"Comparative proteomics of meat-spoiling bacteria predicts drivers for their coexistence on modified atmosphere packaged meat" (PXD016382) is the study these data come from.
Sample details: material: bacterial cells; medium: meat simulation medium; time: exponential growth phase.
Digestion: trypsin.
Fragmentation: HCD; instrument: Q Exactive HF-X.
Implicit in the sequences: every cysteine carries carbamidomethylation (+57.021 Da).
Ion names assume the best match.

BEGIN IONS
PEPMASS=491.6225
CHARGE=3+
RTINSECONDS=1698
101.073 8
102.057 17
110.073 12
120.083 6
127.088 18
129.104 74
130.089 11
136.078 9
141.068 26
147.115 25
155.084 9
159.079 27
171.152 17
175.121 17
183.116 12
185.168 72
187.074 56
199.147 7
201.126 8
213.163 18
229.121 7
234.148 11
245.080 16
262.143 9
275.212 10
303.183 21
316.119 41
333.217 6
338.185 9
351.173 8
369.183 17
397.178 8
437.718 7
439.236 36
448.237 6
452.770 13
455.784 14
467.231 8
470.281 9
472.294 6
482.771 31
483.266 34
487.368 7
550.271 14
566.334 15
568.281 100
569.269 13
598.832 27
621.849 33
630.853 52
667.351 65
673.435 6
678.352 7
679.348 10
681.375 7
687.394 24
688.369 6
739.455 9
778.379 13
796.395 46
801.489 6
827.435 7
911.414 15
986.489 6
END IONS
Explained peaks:
147.115  y1 +K
275.212  y2 +K
487.368  y4 +VL
673.435  y6 +AD
801.489  y7 +Q
566.334  y10++ +SDK
630.853  y11++ +E
687.394  y12++ +I
213.163  b2 +VI
986.489  b9
129.104  y1-H2O
130.089  y1-NH3
621.849  y11-H2O++
185.168  a2
101.073  immonium Q
102.057  immonium E
Leading candidate: VIESDKQADVLKK
Conf.: confident, 99%
Mods: none | Formula: C64H113N17O22 | Calculated mass: 1471.8246 Da | Precursor error: +14.3 ppm | Share of listed intensity explained: 30% | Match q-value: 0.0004 | Protein match: ATP-dependent helicase/deoxyribonuclease subunit B (addB, A0A2X0QQK9) | Neutral mass: 1471.846 Da
Looks chimeric with: ADEVETYR/2 at m/z 491.73, with y1 175.121, b2 187.074, b3 316.119, y2 338.185, y3 439.236, y4 568.281, y5 667.351, y6 796.395